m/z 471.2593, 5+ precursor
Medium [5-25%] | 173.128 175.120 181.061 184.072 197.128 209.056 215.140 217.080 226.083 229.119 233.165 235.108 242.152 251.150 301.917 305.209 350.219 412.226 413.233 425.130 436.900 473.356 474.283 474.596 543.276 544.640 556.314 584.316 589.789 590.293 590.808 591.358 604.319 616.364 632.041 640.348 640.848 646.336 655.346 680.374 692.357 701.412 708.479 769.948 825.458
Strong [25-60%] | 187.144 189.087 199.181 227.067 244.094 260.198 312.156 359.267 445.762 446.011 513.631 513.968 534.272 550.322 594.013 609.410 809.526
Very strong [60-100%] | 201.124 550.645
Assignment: DQDTLIQHGIHDGLTVHLVIK
Assignment confidence: almost certain
Runners-up: none close
Modifications: none
Theoretical neutral mass: 2351.2597 Da
Intensity explained: 31%
Cleavages seen: 11 of 20
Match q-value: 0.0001
Protein match: Ubiquilin-2 (UBQLN2, Q9UHD9)
Organism: Homo sapiens
Observed mass: 2351.260 Da
Residues the ladder does not order: D1-Q2, D3-L5, G9-I10, H11-L14, H17-L18, I20-K21
Peak assignments: {"226.083": "b2-18", "227.067": "b2-17", "244.094": "b2", "260.198": "y2", "305.209": "y5^2", "350.219": "internal VHL", "359.267": "y3", "513.631": "y14^3", "513.968": "y14^3 M+1", "556.314": "y15^3", "594.013": "y16^3", "609.410": "y5", "616.364": "y11^2", "701.412": "y13^2", "708.479": "y6", "769.948": "y14^2", "809.526": "y7", "825.458": "y15-17^2"}

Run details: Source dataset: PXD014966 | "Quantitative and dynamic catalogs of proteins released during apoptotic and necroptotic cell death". Sample organism: Homo sapiens. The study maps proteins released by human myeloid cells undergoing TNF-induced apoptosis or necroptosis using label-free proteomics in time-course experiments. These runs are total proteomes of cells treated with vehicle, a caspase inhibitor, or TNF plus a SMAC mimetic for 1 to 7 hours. Sample conditions: time: 7 h; method: label-free. The proteins had been digested by trypsin. The data were collected using HCD fragmentation.